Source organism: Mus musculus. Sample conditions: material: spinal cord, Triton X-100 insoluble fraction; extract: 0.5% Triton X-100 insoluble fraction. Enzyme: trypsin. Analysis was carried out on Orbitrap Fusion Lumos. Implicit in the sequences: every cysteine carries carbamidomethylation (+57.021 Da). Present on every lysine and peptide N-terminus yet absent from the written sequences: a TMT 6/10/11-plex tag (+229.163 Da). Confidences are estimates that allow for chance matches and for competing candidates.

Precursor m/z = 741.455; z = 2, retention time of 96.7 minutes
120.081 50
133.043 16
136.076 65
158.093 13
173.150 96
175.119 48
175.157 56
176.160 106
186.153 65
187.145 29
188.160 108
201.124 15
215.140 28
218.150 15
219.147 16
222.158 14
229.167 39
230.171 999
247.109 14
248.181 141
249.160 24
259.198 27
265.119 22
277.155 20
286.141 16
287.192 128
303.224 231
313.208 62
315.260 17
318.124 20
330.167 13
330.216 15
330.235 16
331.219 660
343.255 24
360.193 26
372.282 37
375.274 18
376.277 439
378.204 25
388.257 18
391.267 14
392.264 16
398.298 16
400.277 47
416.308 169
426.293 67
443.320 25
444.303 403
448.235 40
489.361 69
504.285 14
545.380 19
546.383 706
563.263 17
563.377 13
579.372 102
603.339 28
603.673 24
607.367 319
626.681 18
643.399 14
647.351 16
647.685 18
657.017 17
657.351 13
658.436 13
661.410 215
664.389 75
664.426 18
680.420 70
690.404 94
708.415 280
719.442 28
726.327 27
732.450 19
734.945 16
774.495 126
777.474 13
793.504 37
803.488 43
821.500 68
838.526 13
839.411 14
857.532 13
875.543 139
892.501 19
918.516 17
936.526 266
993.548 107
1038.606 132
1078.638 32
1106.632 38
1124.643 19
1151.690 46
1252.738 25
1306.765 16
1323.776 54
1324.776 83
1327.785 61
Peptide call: TIYTIDGLK 99%
Molecular formula: C63[13C]8H118N12[15N]2O19
Share of listed intensity explained: 75%
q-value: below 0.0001
Taxon: Mus musculus
Peak identities:
136.076	Y immonium
187.145	internal-TI-28
215.140	internal-TI
230.171	cleaved tag
247.109	internal-YT-18
249.160	internal-IY-28
265.119	internal-YT
277.155	internal-IY
286.141	internal-IDG
303.224	a1
330.167	internal-TID
331.219	b1
360.193	internal-IYT-18
376.277	y1
378.204	internal-IYT
416.308	a2
426.293	b2-18
444.303	b2
489.361	y2
546.383	y3
579.372	a3
607.367	b3
643.399	y4-18
661.410	y4
680.420	a4
690.404	b4-18
708.415	b4
732.450	parent-18^2
774.495	y5
793.504	a5
803.488	b5-18
821.500	b5
857.532	y6-18
875.543	y6
918.516	b6-18
936.526	b6
993.548	b7
1038.606	y7
1078.638	a8
1106.632	b8
1151.690	y8